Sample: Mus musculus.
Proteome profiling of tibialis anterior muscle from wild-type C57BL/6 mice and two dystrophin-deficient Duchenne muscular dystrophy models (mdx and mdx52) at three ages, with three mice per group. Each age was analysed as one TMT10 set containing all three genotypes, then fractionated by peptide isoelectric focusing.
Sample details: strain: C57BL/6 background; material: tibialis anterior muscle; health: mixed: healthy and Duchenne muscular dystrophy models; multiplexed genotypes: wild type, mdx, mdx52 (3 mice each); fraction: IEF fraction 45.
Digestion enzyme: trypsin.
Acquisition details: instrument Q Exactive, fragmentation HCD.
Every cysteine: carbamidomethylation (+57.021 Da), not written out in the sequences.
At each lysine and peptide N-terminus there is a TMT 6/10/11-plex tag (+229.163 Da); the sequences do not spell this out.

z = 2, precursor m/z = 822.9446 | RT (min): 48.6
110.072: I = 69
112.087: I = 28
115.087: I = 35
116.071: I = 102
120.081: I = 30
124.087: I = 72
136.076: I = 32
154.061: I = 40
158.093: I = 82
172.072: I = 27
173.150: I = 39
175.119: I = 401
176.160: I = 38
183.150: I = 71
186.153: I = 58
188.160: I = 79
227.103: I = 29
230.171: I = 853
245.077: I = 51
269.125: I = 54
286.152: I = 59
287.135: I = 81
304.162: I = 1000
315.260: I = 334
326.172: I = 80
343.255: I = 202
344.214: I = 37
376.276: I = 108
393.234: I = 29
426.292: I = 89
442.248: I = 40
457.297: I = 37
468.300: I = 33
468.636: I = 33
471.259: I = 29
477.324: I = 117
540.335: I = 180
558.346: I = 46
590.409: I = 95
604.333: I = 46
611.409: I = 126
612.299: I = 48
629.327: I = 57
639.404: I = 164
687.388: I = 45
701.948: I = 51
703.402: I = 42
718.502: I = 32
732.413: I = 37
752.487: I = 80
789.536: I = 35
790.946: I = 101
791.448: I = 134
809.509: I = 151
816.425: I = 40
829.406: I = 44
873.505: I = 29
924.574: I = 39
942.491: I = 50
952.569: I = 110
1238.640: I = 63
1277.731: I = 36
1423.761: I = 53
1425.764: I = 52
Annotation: 175.12 -> y(1) | 304.16 -> y(2) | 629.33 -> y(5) | 829.41 -> y(7) | 942.49 -> y(8) | 343.26 -> b(1) | 604.33 -> b(3) | 703.40 -> b(4) | 873.51 -> b(6) | 158.09 -> y(1)-NH3 | 286.15 -> y(2)-H2O | 287.14 -> y(2)-NH3 | 612.30 -> y(5)-NH3 | 1238.64 -> y(11)-CH4SO | 426.29 -> b(2)-CH4SO | 540.34 -> b(3)-CH4SO | 639.40 -> b(4)-CH4SO | 752.49 -> b(5)-CH4SO | 809.51 -> b(6)-CH4SO | 952.57 -> b(7)-CH4SO | 1277.73 -> b(10)-CH4SO | 315.26 -> a(1) | 790.95 -> parent-CH4SO++ | 326.17 -> int. PID | 112.09 -> imm(R-NH3) | 230.17 -> intact tag | 791.45 -> parent-CH4SO++ M+1
Candidate sequences:
- IM[Oxidation]NVIGE[Methyl]PIDER - 0.90
Molecular formula: C68[13C]4H122N17[15N]O23S
Calculated monoisotopic mass: 1643.8755 Da
Precursor error: -0.5 ppm
Precursor neutral mass: 1643.875 Da
Residues the ladder does not order: M2-N3, P8-D10